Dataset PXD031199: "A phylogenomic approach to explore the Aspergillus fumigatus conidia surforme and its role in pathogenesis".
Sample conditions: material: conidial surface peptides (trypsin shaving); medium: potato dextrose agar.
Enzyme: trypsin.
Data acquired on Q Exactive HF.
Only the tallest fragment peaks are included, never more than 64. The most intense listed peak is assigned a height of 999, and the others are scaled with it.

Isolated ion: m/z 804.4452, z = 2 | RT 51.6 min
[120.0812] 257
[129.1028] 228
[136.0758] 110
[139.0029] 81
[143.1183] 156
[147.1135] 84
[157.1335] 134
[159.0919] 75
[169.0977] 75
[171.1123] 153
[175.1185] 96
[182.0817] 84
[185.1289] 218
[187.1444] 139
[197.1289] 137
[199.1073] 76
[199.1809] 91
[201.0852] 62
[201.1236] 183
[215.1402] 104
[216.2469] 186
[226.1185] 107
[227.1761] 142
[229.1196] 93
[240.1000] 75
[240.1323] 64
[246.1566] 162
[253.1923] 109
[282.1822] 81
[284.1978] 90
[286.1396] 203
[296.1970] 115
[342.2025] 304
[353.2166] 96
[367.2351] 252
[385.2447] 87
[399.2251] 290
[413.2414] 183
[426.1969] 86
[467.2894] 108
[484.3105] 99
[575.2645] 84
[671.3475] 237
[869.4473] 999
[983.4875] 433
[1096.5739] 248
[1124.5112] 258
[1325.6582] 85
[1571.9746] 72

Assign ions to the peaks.
- a2, 157.1335
- y1, 175.1185
- b2, 185.1289
- y2, 246.1566
- b3, 284.1978
- int(AVD), 286.1396
- int(DLL), 342.2025
- b4, 399.2251
- int(PQAE), 426.1969
- y6, 671.3475
- y8, 869.4473
- y9, 983.4875
- y10, 1096.5739

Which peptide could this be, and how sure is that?
LAVDLLNPTPQAEAR [secure]